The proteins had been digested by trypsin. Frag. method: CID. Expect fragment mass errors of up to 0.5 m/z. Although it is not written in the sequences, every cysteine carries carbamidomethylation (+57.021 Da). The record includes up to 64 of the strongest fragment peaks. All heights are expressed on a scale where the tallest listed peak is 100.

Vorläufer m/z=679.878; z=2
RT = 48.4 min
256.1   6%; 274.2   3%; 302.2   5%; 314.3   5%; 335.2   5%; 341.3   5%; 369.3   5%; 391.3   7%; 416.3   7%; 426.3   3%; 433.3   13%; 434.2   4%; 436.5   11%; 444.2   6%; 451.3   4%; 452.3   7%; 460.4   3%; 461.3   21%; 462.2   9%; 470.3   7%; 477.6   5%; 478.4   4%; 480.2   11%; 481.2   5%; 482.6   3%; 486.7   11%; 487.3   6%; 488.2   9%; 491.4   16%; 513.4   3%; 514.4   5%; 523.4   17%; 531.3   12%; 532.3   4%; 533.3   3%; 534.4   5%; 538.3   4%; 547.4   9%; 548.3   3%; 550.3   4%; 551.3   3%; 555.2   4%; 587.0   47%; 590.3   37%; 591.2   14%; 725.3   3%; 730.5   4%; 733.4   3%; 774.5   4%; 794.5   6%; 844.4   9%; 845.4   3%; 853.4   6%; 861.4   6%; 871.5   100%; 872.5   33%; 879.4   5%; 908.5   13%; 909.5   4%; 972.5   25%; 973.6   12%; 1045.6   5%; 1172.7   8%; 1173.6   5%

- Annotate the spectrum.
  256.1 = b3-18; 274.2 = b3; 335.2 = y3; 369.3 = b4-18; 416.3 = y4-18; 434.2 = y4; 436.5 = y8^2+; 470.3 = b5-18; 486.7 = y9^2+; 488.2 = b5; 531.3 = y5; 532.3 = y5 iso1; 587.0 = y11^2+; 774.5 = y7; 853.4 = y8-18; 871.5 = y8; 872.5 = y8 iso1; 908.5 = b9-17; 909.5 = b9-17 iso1; 972.5 = y9; 973.6 = y9 iso1; 1172.7 = y11; 1173.6 = y11 iso1

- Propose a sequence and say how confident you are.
  1) SVSLTPDKPVSTK (prob. 99%)

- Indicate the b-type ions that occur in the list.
  b3 and b5.

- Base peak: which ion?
  The annotation at m/z 871.5 is y8, which stands for the last 8 residues (PDKPVSTK), charge 1+.